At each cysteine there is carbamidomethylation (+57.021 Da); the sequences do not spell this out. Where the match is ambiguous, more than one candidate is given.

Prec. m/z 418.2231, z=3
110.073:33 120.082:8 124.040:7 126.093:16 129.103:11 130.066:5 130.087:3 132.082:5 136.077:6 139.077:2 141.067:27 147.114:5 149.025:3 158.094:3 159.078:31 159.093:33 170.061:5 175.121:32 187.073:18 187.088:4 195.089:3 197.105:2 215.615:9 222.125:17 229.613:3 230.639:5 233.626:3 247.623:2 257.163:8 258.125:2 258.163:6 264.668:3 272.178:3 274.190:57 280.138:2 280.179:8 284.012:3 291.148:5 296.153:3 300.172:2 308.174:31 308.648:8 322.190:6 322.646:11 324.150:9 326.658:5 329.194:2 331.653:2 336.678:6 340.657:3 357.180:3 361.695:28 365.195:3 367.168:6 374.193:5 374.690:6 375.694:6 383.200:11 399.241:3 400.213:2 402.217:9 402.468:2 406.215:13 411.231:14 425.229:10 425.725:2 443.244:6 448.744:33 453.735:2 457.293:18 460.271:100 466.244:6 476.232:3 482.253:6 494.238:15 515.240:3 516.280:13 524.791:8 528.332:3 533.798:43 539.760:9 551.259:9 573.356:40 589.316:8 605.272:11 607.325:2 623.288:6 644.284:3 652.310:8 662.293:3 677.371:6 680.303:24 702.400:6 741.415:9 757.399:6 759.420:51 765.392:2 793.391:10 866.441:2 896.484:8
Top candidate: [Acetyl]-GEKHGELWVR
Estimated confidence: 98%
Next best: nothing close
Molecular formula: C56H85N17O16
Mass error: +9.1 ppm
Matched intensity: 54%
Bond coverage: 7 of 9
Source protein: Caspase-5 (CASP5, P51878)
Taxon: Homo sapiens
Observed mass: 1251.647 Da
Order not shown by the fragments: G1-K3
Ions assigned: Imm-H (110.073); y1-NH3 (158.094); internal GE-CO (159.078); Imm-W (159.093); y1 (175.121); internal GE (187.073); internal HG (195.089); y3-NH3^2 (222.125); y3^2 (230.639); b4^2 (247.623); y2-NH3 (257.163); internal LW-CO (272.178); y2 (274.190); internal LW (300.172); b6-H2O^2 (331.653); b6^2 (340.657); b3 (357.180); internal LWV (399.241); y3-NH3 (443.244); y7^2 (448.744); y3 (460.271); a4 (466.244); b4-H2O (476.232); b4 (494.238); b5 (551.259); y4 (573.356); a6 (652.310); b6-H2O (662.293); b6 (680.303); y5 (702.400); y6-H2O (741.415); y6 (759.420); a7 (765.392); b7 (793.391); y7 (896.484)

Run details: The sample was obtained from Homo sapiens. Digested with trypsin. Fragmentation by HCD.